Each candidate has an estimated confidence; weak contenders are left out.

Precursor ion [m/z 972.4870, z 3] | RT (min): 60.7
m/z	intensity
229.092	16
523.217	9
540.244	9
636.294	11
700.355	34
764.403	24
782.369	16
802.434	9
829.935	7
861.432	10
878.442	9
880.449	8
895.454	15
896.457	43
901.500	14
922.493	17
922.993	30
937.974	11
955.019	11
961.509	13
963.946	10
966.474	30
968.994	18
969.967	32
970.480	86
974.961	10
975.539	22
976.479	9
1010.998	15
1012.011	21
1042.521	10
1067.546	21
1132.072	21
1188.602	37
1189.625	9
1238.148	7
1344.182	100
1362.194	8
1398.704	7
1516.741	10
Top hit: NNPDVLELFNTMKPNESAVEKPLAASS
Certainty: firm
Share of listed intensity explained: 62% | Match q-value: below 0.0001 | Observed mass: 2914.439 Da | Residues the ladder does not order: P3-D4, P14-N15, E16-A18, E20-A25
Marked peaks:
* 1344.182 = y25(2+)
* 896.457 = y25(3+)
* 1188.602 = y12
* 700.355 = y14(2+)
* 966.474 = prec-18(3+)
* 764.403 = y15(2+)
* 1132.072 = y21(2+)
* 1067.546 = y20(2+)
* 782.369 = b7
* 229.092 = b2
* 1010.998 = y19(2+)
* 895.454 = b8
* 901.500 = y9
* 636.294 = b6-17
* 1042.521 = b9
* 963.946 = b17-17(2+)
* 1516.741 = b13
* 523.217 = b5-17
* 540.244 = b5
* 878.442 = b8-17
* 802.434 = y8
* 880.449 = y17(2+)
* 1362.194 = b25(2+)
* 1238.148 = y23(2+)
* 829.935 = y16(2+)

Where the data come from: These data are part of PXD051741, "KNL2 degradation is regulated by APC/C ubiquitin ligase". The sample was obtained from Arabidopsis thaliana. Conditions of this sample: extract: IgG bead affinity purification, in-gel tryptic digest. The proteins were cleaved with trypsin. Measurements were performed with maXis as the instrument.